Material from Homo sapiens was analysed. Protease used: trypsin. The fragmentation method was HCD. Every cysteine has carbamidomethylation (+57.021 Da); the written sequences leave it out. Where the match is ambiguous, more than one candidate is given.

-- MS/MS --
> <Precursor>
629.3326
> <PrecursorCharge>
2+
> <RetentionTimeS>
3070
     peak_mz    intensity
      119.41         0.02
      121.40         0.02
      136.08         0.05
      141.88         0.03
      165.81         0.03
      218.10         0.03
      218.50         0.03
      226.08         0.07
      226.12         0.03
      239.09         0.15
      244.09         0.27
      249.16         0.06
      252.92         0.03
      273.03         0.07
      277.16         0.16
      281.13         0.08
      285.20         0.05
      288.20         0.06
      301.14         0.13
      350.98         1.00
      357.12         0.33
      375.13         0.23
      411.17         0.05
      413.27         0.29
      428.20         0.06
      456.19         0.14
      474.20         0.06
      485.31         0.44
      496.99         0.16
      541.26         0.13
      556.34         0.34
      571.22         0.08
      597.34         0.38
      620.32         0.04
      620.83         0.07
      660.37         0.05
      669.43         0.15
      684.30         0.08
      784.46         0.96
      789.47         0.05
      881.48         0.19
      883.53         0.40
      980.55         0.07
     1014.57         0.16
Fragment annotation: 485.31 y4; 556.34 y5 +A; 669.43 y6 +L; 784.46 y7 +D; 883.53 y8 +V; 1014.57 y9 +M; 244.09 b2 +EN; 375.13 b3 +M; 474.20 b4 +V; 226.08 b2-H2O; 357.12 b3-H2O; 456.19 b4-H2O; 571.22 b5-H2O; 684.30 b6-H2O; 620.32 precursor-H2O 2+; 226.12 int PQ
Potential peptides:
1. ENMVDLAPQLK (99%)
Modified residues: none
Chemical formula: C54H92N14O18S
Monoisotopic mass: 1256.6435 Da
Matched intensity: 52%
Observed mass: 1256.651 Da
Stretches of unproven order: E1-N2, P8-K11